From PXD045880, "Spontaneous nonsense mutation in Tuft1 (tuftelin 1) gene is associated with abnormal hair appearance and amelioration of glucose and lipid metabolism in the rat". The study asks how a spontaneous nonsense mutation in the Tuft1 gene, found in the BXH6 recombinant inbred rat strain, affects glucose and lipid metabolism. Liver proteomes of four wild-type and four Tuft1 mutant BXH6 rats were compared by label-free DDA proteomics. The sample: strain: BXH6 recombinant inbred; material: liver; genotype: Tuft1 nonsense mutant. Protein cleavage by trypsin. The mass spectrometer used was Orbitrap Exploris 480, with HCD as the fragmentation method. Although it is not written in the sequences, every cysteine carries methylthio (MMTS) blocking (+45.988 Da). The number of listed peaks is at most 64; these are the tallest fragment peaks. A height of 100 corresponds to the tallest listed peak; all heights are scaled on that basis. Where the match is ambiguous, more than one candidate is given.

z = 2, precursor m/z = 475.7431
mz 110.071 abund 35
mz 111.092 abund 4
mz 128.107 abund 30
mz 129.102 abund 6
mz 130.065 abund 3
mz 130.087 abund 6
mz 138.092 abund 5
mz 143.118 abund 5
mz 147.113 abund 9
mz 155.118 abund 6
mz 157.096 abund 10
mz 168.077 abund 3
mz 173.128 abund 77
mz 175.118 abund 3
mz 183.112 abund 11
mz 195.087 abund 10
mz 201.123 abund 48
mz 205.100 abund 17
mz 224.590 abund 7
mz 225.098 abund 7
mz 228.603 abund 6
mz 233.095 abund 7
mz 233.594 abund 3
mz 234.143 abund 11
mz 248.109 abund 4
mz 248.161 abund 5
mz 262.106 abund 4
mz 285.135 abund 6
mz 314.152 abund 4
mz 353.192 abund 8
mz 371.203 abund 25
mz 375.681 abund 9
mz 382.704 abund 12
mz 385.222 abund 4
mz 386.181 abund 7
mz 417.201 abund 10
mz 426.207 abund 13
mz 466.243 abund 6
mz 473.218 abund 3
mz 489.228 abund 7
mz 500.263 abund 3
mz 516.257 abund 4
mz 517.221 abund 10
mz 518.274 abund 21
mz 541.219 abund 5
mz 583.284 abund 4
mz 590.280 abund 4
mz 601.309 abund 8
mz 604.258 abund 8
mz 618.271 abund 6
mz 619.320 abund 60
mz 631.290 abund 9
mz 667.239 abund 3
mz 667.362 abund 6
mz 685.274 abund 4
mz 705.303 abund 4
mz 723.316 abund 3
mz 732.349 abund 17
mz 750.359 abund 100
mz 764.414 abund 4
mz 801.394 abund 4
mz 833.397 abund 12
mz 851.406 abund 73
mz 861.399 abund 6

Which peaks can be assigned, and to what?
147.11: y1 +K, 234.14: y2 +S, 371.20: y3 +H, 518.27: y4 +F, 619.32: y5 +T, 750.36: y6 +M, 375.68: y6++, 851.41: y7 +T, 426.21: y7++, 201.12: b2 +VT, 129.10: y1-H2O, 130.09: y1-NH3, 353.19: y3-H2O, 500.26: y4-H2O, 601.31: y5-H2O, 732.35: y6-H2O, 833.40: y7-H2O, 417.20: y7-H2O++, 183.11: b2-H2O, 314.15: b3-H2O, 173.13: a2, 205.10: int TM-CO, 225.10: int HS, 233.10: int TM, 285.14: int FH, 386.18: int TFH, 517.22: int MTFH, 110.07: imm. H

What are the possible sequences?
VTMTFHSK
Certainty: confident, 99%
Other candidates: n/a

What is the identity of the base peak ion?
Identity of m/z 750.359: y6 - the last 6 residues (MTFHSK), charge 1+.

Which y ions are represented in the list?
y1, y2, y3, y4, y5, y6 and y7.

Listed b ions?
b2.